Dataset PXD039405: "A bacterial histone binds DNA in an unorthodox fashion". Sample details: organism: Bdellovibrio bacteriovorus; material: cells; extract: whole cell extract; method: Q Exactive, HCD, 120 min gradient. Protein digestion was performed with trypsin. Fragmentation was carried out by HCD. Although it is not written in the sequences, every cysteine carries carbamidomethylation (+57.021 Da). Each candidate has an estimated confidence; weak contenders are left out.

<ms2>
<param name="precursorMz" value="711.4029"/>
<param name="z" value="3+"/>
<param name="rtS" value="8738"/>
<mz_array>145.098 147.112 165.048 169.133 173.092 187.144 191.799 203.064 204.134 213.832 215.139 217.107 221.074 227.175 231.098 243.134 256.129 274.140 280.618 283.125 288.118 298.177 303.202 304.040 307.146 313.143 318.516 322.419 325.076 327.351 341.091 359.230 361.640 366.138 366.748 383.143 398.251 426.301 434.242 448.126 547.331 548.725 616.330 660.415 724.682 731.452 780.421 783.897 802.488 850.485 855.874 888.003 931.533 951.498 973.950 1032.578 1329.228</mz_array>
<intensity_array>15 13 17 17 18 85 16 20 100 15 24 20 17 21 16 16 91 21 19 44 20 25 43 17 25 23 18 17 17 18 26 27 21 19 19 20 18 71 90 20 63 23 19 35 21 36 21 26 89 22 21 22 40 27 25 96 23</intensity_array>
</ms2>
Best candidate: ATTIVSEALTLTEAALLMVGK (confidence 99%)
PTMs: none
Mass error: +2.7 ppm
Share of listed intensity explained: 52%
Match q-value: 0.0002
Organism: Bdellovibrio bacteriovorus
Observed mass: 2131.187 Da
Assignments: 145.098 a2, 147.112 y1, 173.092 b2, 187.144 internal-TI-CO, 204.134 y2, 215.139 internal-TI, 227.175 internal-LL, 231.098 internal-TE, 256.129 b3-H2O, 274.140 b3, 288.118 internal-SEA, 303.202 y3, 434.242 y4, 547.331 y5, 660.415 y6, 731.452 y7, 802.488 y8, 931.533 y9, 1032.578 y10